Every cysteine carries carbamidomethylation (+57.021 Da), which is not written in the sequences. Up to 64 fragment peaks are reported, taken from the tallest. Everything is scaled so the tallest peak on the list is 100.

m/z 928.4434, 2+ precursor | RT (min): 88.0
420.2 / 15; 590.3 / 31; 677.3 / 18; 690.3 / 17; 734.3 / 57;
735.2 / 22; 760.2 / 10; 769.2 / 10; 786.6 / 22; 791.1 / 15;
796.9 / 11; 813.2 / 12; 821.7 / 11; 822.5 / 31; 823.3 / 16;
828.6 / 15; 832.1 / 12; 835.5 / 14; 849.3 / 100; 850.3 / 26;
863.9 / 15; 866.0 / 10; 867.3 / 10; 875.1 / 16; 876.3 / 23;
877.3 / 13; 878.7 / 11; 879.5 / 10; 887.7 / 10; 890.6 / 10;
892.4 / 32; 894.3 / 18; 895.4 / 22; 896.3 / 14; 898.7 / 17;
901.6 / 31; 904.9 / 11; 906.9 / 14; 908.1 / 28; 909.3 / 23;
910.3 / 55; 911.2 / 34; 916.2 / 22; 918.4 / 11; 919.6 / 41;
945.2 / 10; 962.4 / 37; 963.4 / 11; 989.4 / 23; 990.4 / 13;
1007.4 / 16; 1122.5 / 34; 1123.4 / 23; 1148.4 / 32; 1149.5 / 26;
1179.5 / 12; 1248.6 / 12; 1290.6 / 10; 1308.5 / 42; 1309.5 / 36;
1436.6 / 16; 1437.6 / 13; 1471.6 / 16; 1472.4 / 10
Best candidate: VLATYCWIDGSGINMR
Reliability: 99%
Molecular formula: C81H126N22O24S2; Precursor mass error: -1.8 ppm; Intensity explained: 58%; Cleavages seen: 10 of 15; Observed mass: 1854.872 Da; Order not shown by the fragments: V1-L2, A3-T4, G12-I13, N14-R16
Ions assigned: 420.2: y3, 590.3: y5, 677.3: y6, 690.3: b6-H2O, 734.3: y7, 735.2: y7 isotope, 822.5: y14++, 849.3: y8, 850.3: y8 isotope, 876.3: b7-H2O, 877.3: b7-H2O isotope, 894.3: b7, 919.6: prec-H2O++, 962.4: y9, 963.4: y9 isotope, 989.4: b8-H2O, 990.4: b8-H2O isotope, 1007.4: b8, 1122.5: b9, 1123.4: b9 isotope, 1148.4: y10, 1149.5: y10 isotope, 1179.5: b10, 1248.6: b11-H2O, 1308.5: y11, 1309.5: y11 isotope, 1436.6: b13, 1437.6: b13 isotope, 1471.6: y12, 1472.4: y12 isotope

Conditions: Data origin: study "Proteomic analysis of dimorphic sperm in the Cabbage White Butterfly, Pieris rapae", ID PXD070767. The sample material stems from Pieris rapae rapae. Sperm from ejaculatory duct separated by panning in PBS with protease inhibitor, pelleted; tryptic peptides on 50 cm PepMap C18, 240 min gradient, Orbitrap Fusion Lumos DDA positive mode, CID MS2; label-free quantification in Proteome Discoverer 2.4. Conditions of this sample: health: wild-caught adult male. Digest: trypsin. These are CID spectra acquired on Orbitrap Fusion Lumos. Fragment m/z values are accurate only to about 0.5.